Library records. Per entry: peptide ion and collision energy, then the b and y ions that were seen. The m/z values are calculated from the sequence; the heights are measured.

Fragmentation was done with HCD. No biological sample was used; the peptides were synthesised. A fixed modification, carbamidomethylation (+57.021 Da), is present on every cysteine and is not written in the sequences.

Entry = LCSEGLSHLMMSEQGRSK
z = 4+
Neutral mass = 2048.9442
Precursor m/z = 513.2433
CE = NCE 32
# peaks
147.1128/209 (y1);274.1220/209 (b2);288.1666/101 (y5++)
352.6879/34 (y6++);396.2039/53 (y7++);442.7002/135 (b8++)
447.2674/231 (y4);461.7242/62 (y8++);464.2237/56 (y12+++)
520.9255/145 (y14+++);527.2444/52 (y9++);592.9504/291 (y16+++)
646.2940/277 (y17+++);652.3159/174 (y11++);695.8319/369 (y12++)
704.3686/133 (y6);747.3342/60 (b7);752.3740/160 (y13++)
780.8847/999 (y14++);791.4006/349 (y7);845.4060/254 (y15++)
888.9220/186 (y16++);922.4411/217 (y8);1053.4816/214 (y9)
1166.5657/117 (y10)
$$$$

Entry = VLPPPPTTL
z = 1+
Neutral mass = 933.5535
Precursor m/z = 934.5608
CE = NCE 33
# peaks
213.1598/26 (b2);233.1496/13 (y2);310.2125/8 (b3)
334.1973/5 (y3);407.2653/29 (b4);431.2500/77 (y4)
504.3181/7 (b5);528.3028/670 (y5);625.3555/521 (y6)
722.4083/999 (y7);835.4924/5 (y8)
$$$$

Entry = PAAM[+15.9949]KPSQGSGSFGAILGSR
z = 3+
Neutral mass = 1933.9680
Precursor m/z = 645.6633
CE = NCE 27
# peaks
169.0972/404 (b2);175.1190/109 (y1);240.1343/184 (b3)
319.1725/337 (y3);387.1697/137 (b4);432.2565/432 (y4)
486.2344/127 (b10++);514.7451/96 (b11++);515.2646/189 (b5)
545.3406/340 (y5);558.2611/232 (b12++);612.3174/83 (b6)
616.3777/224 (y6);631.7953/133 (b13++);673.3992/999 (y7)
695.8246/155 (b15++);710.8626/184 (y15++);752.3666/146 (b16++)
774.9101/183 (y16++);820.4676/414 (y8);848.4278/135 (y17++)
883.9464/593 (y18++);907.4996/186 (y9);919.4649/583 (y19++)
964.5211/333 (y10);1051.5531/114 (y11);1108.5746/228 (y12)
$$$$

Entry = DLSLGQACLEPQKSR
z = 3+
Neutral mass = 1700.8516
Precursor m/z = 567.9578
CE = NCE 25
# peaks
175.1190/6 (y1);229.1183/146 (b2);262.1510/10 (y2)
308.1823/13 (y5++);316.1503/81 (b3);390.2459/2 (y3)
429.2344/8 (b4);429.2456/8 (y7++);486.2558/21 (b5)
509.2609/21 (y8++);544.7795/66 (y9++);608.8088/54 (y10++)
615.3573/58 (y5);637.3195/617 (y11++);685.3515/8 (b7)
693.8616/264 (y12++);737.3776/999 (y13++);744.3999/23 (y6)
857.4839/16 (y7);1017.5146/19 (y8);1088.5518/13 (y9)
$$$$

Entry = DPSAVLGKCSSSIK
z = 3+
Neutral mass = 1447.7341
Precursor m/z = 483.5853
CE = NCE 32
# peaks
147.1128/672 (y1);213.0870/385 (b2);260.1969/113 (y2)
300.1190/158 (b3);341.1654/28 (y6++);347.2289/79 (y3)
371.1561/71 (b4);405.2129/137 (y7++);433.7237/607 (y8++)
470.2245/124 (b5);490.2657/999 (y9++);521.2930/252 (y5)
539.7999/445 (y10++);575.3184/361 (y11++);618.8345/960 (y12++)
667.3608/114 (y13++);681.3236/649 (y6);809.4186/142 (y7)
866.4400/729 (y8);979.5241/403 (y9);1078.5925/39 (y10)
$$$$

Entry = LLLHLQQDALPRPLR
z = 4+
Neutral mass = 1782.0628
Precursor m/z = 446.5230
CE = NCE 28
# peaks
175.1190/67 (y1);227.1754/152 (b2);288.2030/12 (y2)
319.7085/49 (y5++);376.2505/32 (y6++);411.7690/500 (y7++)
466.9454/12 (b12+++);469.2825/136 (y8++);477.3184/38 (b4)
481.9442/861 (y12+++);519.6389/844 (y13+++);533.3118/279 (y9++)
557.3336/769 (y14+++);573.3375/31 (b10++);597.3411/397 (y10++)
621.8639/65 (b11++);638.4097/16 (y5);653.8831/999 (y11++)
722.4126/178 (y12++);822.5308/12 (y7)
$$$$

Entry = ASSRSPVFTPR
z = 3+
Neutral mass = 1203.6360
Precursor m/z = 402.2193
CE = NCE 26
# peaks
136.5895/3 (y2++);159.0764/78 (b2);175.1190/66 (y1)
187.1133/10 (y3++);245.1244/10 (b5++);260.6476/54 (y4++)
272.1717/177 (y2);293.6508/187 (b6++);310.1818/38 (y5++)
343.1850/40 (b7++);358.7081/17 (y6++);373.2194/215 (y3)
402.2096/66 (b4);416.7192/11 (b8++);467.2431/7 (b9++)
480.2747/18 (y8++);489.2416/96 (b5);520.2878/999 (y4)
523.7907/554 (y9++);567.3067/622 (y10++);619.3562/91 (y5)
685.3628/186 (b7);716.4090/15 (y6);803.4410/10 (y7)
832.4312/25 (b8)
$$$$

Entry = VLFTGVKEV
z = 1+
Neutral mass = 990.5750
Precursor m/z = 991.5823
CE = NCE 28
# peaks
213.1598/142 (b2);360.2282/83 (b3);375.2238/638 (y3)
518.2973/378 (b5);531.3137/311 (y5);617.3657/495 (b6)
632.3614/382 (y6);745.4607/140 (b7);779.4298/385 (y7)
874.5033/999 (b8);892.5139/164 (y8)
$$$$

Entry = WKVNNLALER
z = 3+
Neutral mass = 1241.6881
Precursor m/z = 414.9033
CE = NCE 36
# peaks
158.0944/73 (b2++);175.1190/523 (y1);209.1264/21 (y3++)
304.1616/200 (y2);315.1815/59 (b2);414.2500/66 (b3)
417.2456/594 (y3);470.2742/15 (b8++);488.2827/999 (y4)
528.2929/35 (b4);601.3668/92 (y5);642.3358/105 (b5)
715.4097/19 (y6);829.4526/45 (y7);928.5211/18 (y8)
$$$$

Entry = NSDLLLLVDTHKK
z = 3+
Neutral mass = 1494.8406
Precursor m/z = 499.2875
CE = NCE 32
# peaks
147.1128/190 (y1);202.0822/302 (b2);257.1608/74 (y4++)
275.2078/208 (y2);314.6743/55 (y5++);317.1092/127 (b3)
364.2085/260 (y6++);412.2667/146 (y3);420.7505/360 (y7++)
430.1932/83 (b4);477.2926/733 (y8++);513.3143/329 (y4)
533.8346/531 (y9++);543.2773/74 (b5);590.3766/269 (y10++)
611.3273/48 (b11++);628.3413/683 (y5);647.8901/156 (y11++)
656.3614/31 (b6);691.4061/152 (y12++);727.4097/999 (y6)
840.4938/879 (y7);953.5778/492 (y8);1066.6619/140 (y9)
$$$$